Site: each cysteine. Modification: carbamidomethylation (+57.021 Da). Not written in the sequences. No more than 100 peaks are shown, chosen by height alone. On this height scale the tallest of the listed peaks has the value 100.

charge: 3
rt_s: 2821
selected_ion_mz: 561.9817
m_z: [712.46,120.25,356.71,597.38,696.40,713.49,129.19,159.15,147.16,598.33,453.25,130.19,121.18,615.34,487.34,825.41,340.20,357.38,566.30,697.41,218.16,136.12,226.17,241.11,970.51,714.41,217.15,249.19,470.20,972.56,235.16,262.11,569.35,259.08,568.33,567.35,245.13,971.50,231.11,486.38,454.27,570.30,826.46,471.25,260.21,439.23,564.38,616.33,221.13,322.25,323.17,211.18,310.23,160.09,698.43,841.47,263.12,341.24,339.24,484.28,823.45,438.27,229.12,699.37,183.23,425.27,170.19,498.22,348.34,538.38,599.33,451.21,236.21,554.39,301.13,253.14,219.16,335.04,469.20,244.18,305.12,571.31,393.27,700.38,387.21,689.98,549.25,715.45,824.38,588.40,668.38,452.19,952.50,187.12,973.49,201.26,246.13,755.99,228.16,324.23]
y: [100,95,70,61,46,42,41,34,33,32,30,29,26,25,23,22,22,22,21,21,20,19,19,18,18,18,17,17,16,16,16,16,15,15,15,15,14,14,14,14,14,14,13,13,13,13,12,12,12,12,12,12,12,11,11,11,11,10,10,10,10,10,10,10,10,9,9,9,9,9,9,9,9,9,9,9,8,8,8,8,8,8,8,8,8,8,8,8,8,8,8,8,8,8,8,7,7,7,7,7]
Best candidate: EQVLHHPQLGERLK - favoured, 70% or PFLADKGSRPQSPRK - outside chance, 10% or another sequence or form - outside chance, 20%
Ion assignments under the best match:
129.19 → y1-H2O
147.16 → y1
453.25 → b4-NH3
340.20 → b3-NH3
470.20 → b4
841.47 → b7
339.24 → b3-H2O
952.50 → b8-NH3

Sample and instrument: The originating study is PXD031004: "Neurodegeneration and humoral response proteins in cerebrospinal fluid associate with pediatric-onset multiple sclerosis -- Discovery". Sample from Homo sapiens. Experimental condition: material: cerebrospinal fluid; time: first demyelinating attack. Cleavage enzyme: trypsin. Instrument | Orbitrap Fusion. Low-resolution MS/MS; allow 0.5 m/z on fragment masses.